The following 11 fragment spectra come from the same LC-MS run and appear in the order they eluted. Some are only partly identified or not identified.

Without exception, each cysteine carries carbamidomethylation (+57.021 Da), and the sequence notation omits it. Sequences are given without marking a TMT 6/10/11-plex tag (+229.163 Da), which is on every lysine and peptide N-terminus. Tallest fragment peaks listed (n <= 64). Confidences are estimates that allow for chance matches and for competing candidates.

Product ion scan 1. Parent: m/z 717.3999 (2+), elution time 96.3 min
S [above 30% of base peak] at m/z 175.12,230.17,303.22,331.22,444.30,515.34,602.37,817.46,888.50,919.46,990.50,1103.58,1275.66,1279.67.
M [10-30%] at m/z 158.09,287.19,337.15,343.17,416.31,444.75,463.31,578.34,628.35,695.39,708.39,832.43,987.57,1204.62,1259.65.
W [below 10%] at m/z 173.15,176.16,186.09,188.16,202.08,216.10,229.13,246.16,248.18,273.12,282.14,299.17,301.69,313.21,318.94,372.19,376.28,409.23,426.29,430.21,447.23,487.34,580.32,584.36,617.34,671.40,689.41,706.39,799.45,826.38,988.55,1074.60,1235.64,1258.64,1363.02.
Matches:
- TLASSQAVSNAR (firm)
Chemical formula: C56[13C]4H105N18[15N]O21; Neutral mass: 1432.785 Da
Peak identities: 158.09 y1-NH3, 175.12 y1, 186.09 internal-NA, 202.08 internal-SN, 216.10 internal-SQ, 229.13 y2-NH3, 230.17 intact tag, 246.16 y2, 273.12 internal-SNA, 299.17 internal-QAV, 303.22 a1, 331.22 b1, 343.17 y3-NH3, 372.19 internal-AVSN, 416.31 a2, 426.29 b2-H2O, 430.21 y4-NH3, 444.30 b2, 447.23 y4, 487.34 a3, 515.34 b3, 584.36 b4-H2O, 602.37 b4, 617.34 y6, 671.40 b5-H2O, 689.41 b5, 708.39 prec-H2O²⁺, 799.45 b6-H2O, 817.46 b6, 832.43 y8, 888.50 b7, 919.46 y9, 987.57 b8, 990.50 y10, 1074.60 b9, 1103.58 y11

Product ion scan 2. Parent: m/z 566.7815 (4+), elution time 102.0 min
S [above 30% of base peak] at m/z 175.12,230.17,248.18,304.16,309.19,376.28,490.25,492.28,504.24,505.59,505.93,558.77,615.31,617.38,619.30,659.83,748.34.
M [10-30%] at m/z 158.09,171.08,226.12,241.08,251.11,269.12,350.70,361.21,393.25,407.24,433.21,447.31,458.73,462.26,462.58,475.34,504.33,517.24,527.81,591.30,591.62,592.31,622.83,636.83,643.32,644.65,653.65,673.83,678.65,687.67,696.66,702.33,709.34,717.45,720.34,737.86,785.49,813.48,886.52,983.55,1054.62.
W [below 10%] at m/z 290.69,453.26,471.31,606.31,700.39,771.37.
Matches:
- MEEEERLAEQQRAEER with an M+2 precursor (firm)
Chemical formula: C88[13C]4H153N28[15N]O35S; Neutral mass: 2263.097 Da (M+2 peak)
Peak identities: 158.09 y1-NH3, 175.12 y1, 230.17 intact tag, 304.16 y2, 361.21 b1, 433.21 y3, 458.73 y7²⁺, 462.26 a2, 462.58 y11³⁺, 490.25 b2, 504.24 y4, 505.59 y12³⁺, 505.93 y12³⁺ iso1, 517.24 b6²⁺, 558.77 y9²⁺, 591.30 a3, 591.62 y14³⁺, 592.31 a3 iso1, 606.31 y10-H2O²⁺, 615.31 y10²⁺, 619.30 b3, 643.32 y5-NH3, 653.65 b14³⁺, 673.83 b9²⁺, 696.66 b15³⁺, 720.34 a4, 737.86 b10²⁺, 748.34 b4, 771.37 y6-NH3

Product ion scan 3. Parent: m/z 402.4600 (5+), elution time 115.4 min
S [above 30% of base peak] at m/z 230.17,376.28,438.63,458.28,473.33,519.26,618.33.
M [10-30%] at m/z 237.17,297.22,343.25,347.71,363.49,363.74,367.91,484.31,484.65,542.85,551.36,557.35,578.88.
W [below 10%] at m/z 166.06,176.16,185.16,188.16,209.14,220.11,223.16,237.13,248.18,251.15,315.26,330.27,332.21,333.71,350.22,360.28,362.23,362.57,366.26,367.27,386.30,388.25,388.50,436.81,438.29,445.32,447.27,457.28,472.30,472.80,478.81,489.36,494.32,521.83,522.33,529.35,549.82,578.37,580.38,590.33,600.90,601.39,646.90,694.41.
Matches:
- IDVHLVPDRKK with an M+1 precursor (firm)
Chemical formula: C83[13C]12H162N21[15N]3O22; Neutral mass: 2007.264 Da (M+1 peak)
Peak identities: 209.14 internal-VH-CO, 223.16 internal-HL-CO, 230.17 intact tag, 237.13 internal-VH, 251.15 internal-HL, 297.22 y3³⁺, 315.26 a1, 343.25 b1, 347.71 b4²⁺, 350.22 internal-VHL, 367.27 y2²⁺, 367.91 y5³⁺, 376.28 y1, 436.81 y3-NH3²⁺, 438.63 y7³⁺, 445.32 y3²⁺, 447.27 internal-HLVP, 458.28 b2, 484.31 y8³⁺, 484.65 y8³⁺ iso1, 494.32 y4-NH3²⁺, 529.35 a3, 542.85 y5-NH3²⁺, 551.36 y5²⁺, 557.35 b3, 600.90 y6²⁺, 601.39 y6²⁺ iso1, 694.41 b4

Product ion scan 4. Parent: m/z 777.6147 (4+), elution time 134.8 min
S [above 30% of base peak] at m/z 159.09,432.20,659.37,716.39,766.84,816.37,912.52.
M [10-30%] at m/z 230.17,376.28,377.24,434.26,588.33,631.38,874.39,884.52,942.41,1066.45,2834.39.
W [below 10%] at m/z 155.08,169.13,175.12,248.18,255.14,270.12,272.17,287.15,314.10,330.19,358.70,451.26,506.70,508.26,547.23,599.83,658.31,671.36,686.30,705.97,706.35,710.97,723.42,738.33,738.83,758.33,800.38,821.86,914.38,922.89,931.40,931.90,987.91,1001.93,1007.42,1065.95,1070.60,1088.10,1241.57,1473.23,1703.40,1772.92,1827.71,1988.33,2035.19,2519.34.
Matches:
- FGPGAGPVWM(ox)DDVGCGGGEQALRDCPR with an M+1 precursor (good)
- FGPGAGPVW(ox)MDDVGCGGGEQALRDCPR with an M+1 precursor (speculative)
Chemical formula: C128[13C]4H201N38[15N]O42S3; Neutral mass: 3106.430 Da (M+1 peak)
Peak identities, assuming the first: 155.08 internal-GP, 159.09 imm(W), 175.12 y1, 230.17 intact tag, 255.14 y2-NH3, 272.17 y2, 377.24 b1, 432.20 y3, 434.26 b2, 508.26 y8²⁺, 547.23 y4, 588.33 b4, 631.38 a5, 658.31 y12²⁺, 659.37 b5, 686.30 y5-NH3, 716.39 b6, 738.33 y13²⁺, 738.83 y13²⁺ iso1, 758.33 y14-NH3²⁺, 766.84 y14²⁺, 816.37 y15²⁺, 884.52 a8, 912.52 b8, 922.89 y17-NH3²⁺, 931.40 y17²⁺, 931.90 y17²⁺ iso1, 1241.57 y11-NH3

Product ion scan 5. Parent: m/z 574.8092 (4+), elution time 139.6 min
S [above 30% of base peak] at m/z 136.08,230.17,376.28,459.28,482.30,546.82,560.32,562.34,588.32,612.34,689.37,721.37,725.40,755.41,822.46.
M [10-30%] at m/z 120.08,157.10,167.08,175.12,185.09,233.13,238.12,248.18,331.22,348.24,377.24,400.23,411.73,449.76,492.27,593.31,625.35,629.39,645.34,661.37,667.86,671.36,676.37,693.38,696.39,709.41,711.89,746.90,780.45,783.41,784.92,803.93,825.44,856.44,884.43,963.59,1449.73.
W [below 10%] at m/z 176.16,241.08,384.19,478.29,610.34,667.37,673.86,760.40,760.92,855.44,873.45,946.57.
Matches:
- TQETPSAQMEGFLNRK with an M+1 precursor (firm)
Chemical formula: C93[13C]8H165N25[15N]2O31S; Neutral mass: 2295.208 Da (M+1 peak)
Peak identities: 120.08 imm(F), 157.10 internal-PS-CO, 167.08 internal-PS-H2O, 185.09 internal-PS, 230.17 intact tag, 331.22 b1, 376.28 y1, 384.19 internal-PSAQ, 459.28 b2, 482.30 y6²⁺, 546.82 y7²⁺, 560.32 a3, 588.32 b3, 612.34 y8²⁺, 629.39 y3-NH3, 661.37 a4, 667.37 y9-H2O²⁺, 667.86 y9-NH3²⁺, 671.36 b4-H2O, 676.37 y9²⁺, 689.37 b4, 711.89 y10²⁺, 746.90 y11-NH3²⁺, 755.41 y11²⁺, 803.93 y12²⁺, 855.44 b6-H2O, 856.44 b6-H2O iso1, 873.45 b6, 946.57 y6-NH3, 963.59 y6

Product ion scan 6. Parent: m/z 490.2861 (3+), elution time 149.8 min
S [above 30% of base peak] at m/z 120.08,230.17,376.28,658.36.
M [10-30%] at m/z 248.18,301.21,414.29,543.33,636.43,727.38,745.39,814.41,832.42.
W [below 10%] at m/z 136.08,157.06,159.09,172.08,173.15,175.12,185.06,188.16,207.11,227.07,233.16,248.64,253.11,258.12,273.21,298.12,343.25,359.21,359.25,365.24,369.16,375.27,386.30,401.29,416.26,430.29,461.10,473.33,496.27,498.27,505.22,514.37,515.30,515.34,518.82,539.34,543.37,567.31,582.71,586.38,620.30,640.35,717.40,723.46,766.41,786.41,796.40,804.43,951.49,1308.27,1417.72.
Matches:
- ALEDSSFLK with an M+1 precursor (firm)
Chemical formula: C61[13C]8H112N12[15N]2O20; Neutral mass: 1467.836 Da (M+1 peak)
Peak identities: 120.08 imm(F), 230.17 intact tag, 273.21 a1, 301.21 b1, 359.25 y1-NH3, 376.28 y1, 386.30 a2, 414.29 b2, 515.34 a3, 543.33 b3, 636.43 y3, 640.35 b4-H2O, 658.36 b4, 717.40 a5, 723.46 y4, 727.38 b5-H2O, 745.39 b5, 804.43 a6, 814.41 b6-H2O, 832.42 b6

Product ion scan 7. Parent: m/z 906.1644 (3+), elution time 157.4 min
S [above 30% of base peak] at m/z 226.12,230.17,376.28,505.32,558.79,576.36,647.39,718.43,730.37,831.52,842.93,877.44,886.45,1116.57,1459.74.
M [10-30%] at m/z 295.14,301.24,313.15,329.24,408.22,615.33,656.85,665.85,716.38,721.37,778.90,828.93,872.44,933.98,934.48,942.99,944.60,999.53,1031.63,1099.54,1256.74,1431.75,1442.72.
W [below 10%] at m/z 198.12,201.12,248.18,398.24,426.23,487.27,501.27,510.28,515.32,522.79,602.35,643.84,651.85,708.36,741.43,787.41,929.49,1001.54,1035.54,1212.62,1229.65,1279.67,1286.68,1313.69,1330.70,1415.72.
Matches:
- VWSRNEDITEPQSILAAAEK with an M+1 precursor (firm)
Chemical formula: C114[13C]8H197N29[15N]2O38; Neutral mass: 2715.471 Da (M+1 peak)
Peak identities: 198.12 internal-PQ-CO, 201.12 internal-SI, 226.12 internal-PQ, 230.17 intact tag, 295.14 internal-PQS-H2O, 301.24 a1, 313.15 internal-PQS, 329.24 b1, 376.28 y1, 426.23 internal-PQSI, 501.27 b6²⁺, 505.32 y2, 515.32 b2, 558.79 b7²⁺, 576.36 y3, 602.35 b3, 615.33 b8²⁺, 647.39 y4, 656.85 b9-H2O²⁺, 665.85 b9²⁺, 718.43 y5, 721.37 b10-H2O²⁺, 730.37 b10²⁺, 741.43 b4-NH3, 778.90 b11²⁺, 831.52 y6, 842.93 b12²⁺, 877.44 b13-H2O²⁺, 886.45 b13²⁺, 933.98 b14-H2O²⁺, 934.48 b14-H2O²⁺ iso1, 942.99 b14²⁺, 944.60 y7, 999.53 b15²⁺, 1001.54 b6, 1031.63 y8, 1099.54 b7-NH3, 1116.57 b7, 1212.62 b8-NH3, 1229.65 b8, 1256.74 y10, 1330.70 b9, 1431.75 a10, 1442.72 b10-NH3, 1459.74 b10

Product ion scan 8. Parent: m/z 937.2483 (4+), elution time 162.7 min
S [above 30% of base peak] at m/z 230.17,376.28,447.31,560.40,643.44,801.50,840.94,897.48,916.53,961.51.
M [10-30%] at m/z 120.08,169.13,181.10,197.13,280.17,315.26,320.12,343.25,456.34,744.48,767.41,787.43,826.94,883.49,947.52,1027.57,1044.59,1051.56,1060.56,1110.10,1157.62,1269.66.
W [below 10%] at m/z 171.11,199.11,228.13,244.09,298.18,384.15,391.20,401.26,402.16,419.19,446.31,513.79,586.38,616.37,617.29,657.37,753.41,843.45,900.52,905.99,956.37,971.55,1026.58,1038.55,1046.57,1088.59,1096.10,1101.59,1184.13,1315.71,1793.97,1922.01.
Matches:
- LLCGGGIAADRGYFIQPTVFGDVQDGM(ox)TIAK with an M+1 precursor (good)
Chemical formula: C161[13C]8H268N40[15N]2O49S2; Neutral mass: 3744.964 Da (M+1 peak)
Peak identities: 120.08 imm(F), 171.11 internal-GI, 181.10 internal-PT-H2O, 199.11 internal-PT, 228.13 internal-VQ, 230.17 intact tag, 244.09 internal-QD, 280.17 internal-PTV-H2O, 298.18 internal-PTV, 315.26 a1, 320.12 internal-FGD, 343.25 b1, 376.28 y1, 419.19 internal-VFGD, 447.31 y2, 456.34 b2, 560.40 y3, 616.37 b3, 617.29 internal-PTVFGD, 643.44 y4-H2O, 657.37 b11²⁺, 744.48 y5-CH4SO, 767.41 b13²⁺, 787.43 b6, 801.50 y6-CH4SO, 840.94 b14²⁺, 897.48 b15²⁺, 900.52 b7, 916.53 y7-CH4SO, 961.51 b16²⁺, 971.55 b8, 1044.59 y8-CH4SO, 1051.56 b18-H2O²⁺, 1060.56 b18²⁺, 1110.10 b19²⁺, 1157.62 b10, 1269.66 b22²⁺, 1315.71 y11-CH4SO, 1793.97 b15, 1922.01 b16

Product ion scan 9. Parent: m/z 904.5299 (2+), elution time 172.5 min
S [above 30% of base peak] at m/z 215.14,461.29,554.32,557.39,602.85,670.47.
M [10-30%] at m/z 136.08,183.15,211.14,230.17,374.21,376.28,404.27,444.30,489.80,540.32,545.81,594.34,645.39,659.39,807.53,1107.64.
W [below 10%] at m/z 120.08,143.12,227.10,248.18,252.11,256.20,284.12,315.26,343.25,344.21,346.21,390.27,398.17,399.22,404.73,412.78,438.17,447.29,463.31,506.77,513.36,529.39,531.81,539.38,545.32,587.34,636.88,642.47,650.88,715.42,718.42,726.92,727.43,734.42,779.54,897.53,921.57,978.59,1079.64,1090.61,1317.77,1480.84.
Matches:
- LTLLHNGEPLYIPV (firm)
Chemical formula: C83[13C]4H139N18[15N]O22; Neutral mass: 1807.045 Da
Peak identities: 136.08 imm(Y), 183.15 internal-PL-CO, 211.14 internal-PL, 215.14 y2, 227.10 internal-EP, 230.17 intact tag, 252.11 internal-HN, 284.12 internal-GEP, 315.26 a1, 343.25 b1, 374.21 internal-PLY, 398.17 internal-NGEP, 438.17 internal-HNGE, 444.30 b2, 489.80 b7²⁺, 529.39 a3, 539.38 b3-H2O, 545.32 b8-H2O²⁺, 545.81 b8-NH3²⁺, 554.32 b8²⁺, 557.39 b3, 594.34 b9-NH3²⁺, 602.85 b9²⁺, 642.47 a4, 650.88 b10-NH3²⁺, 659.39 b10²⁺, 670.47 b4, 779.54 a5, 807.53 b5, 921.57 b6, 978.59 b7, 1079.64 a8, 1090.61 b8-NH3, 1107.64 b8, 1317.77 b10, 1480.84 b11

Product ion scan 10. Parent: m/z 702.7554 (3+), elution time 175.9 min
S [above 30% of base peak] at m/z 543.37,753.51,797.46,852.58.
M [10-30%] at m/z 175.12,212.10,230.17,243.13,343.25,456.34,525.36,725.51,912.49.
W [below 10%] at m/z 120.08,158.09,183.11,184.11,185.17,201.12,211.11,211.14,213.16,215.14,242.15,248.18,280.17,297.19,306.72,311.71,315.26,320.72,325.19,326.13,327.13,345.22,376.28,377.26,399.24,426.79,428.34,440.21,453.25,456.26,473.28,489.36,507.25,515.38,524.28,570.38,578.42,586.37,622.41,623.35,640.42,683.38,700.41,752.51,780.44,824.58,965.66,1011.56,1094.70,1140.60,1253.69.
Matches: unknown
Neutral mass: 2105.244 Da

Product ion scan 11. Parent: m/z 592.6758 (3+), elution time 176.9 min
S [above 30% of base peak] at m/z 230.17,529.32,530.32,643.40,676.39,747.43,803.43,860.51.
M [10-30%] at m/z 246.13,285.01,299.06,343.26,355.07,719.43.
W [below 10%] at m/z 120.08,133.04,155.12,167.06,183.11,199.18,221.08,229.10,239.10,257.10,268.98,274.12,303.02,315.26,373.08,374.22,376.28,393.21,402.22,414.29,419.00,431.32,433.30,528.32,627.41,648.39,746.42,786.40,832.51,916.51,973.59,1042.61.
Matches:
- LADFALLCLD(-h2o)GK (good)
Chemical formula: C76[13C]8H136N16[15N]2O21S; Neutral mass: 1775.006 Da
Peak identities: 120.08 imm(F), 133.04 imm(C(cam)), 230.17 intact tag, 246.13 internal-LC-CO, 274.12 internal-LC, 315.26 a1, 343.26 b1, 376.28 y1, 393.21 y5-H2O²⁺, 402.22 y5²⁺, 414.29 b2, 433.30 y2, 529.32 b3, 530.32 y3, 643.40 y4, 648.39 a4, 676.39 b4, 719.43 a5, 747.43 b5, 786.40 y5-NH3, 803.43 y5, 832.51 a6, 860.51 b6, 916.51 y6, 973.59 b7

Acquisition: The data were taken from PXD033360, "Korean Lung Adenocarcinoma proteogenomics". The sample was taken from Homo sapiens. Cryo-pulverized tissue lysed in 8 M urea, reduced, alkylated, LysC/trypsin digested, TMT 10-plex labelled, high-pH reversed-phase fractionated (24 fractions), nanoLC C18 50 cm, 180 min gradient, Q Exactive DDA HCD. Cleavage enzyme: trypsin. Mass spectrometer Q Exactive, fragmentation HCD.